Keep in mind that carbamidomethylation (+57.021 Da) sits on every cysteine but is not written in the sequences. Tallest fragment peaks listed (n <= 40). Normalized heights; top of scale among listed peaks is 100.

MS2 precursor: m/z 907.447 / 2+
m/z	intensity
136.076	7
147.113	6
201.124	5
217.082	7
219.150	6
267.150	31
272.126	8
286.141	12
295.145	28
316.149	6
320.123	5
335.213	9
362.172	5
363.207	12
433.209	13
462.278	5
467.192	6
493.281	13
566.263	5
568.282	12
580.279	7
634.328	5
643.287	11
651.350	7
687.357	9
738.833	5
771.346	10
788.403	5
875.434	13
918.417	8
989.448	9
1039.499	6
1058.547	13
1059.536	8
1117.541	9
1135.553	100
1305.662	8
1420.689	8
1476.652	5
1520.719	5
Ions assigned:
147.113 y1 +K
493.281 y5
687.357 y7 +GH
788.403 y8 +T
875.434 y9 +S
1135.553 y11 +PY
568.282 y11(2+)
1305.662 y13 +GL
1420.689 y14 +D
295.145 b2 +FF
566.263 b5 +VDG
201.124 y2-NH3
1117.541 y11-H2O
267.150 a2
272.126 internal-VDG
286.141 internal-DGL
362.172 internal-FVD
643.287 internal-PYSTGH
136.076 immonium Y
ID: FFVDGLPYSTGHGAFAK 0.99
PTMs: none; Chemical formula: C87H120N20O23; Calculated mass: 1812.8835 Da; Backbone bonds with an ion: 10 of 16; Precursor neutral mass: 1812.879 Da

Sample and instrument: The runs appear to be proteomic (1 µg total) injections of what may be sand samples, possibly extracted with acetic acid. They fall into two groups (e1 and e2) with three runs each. The proteins underwent trypsin digestion. For these spectra the fragmentation method was HCD.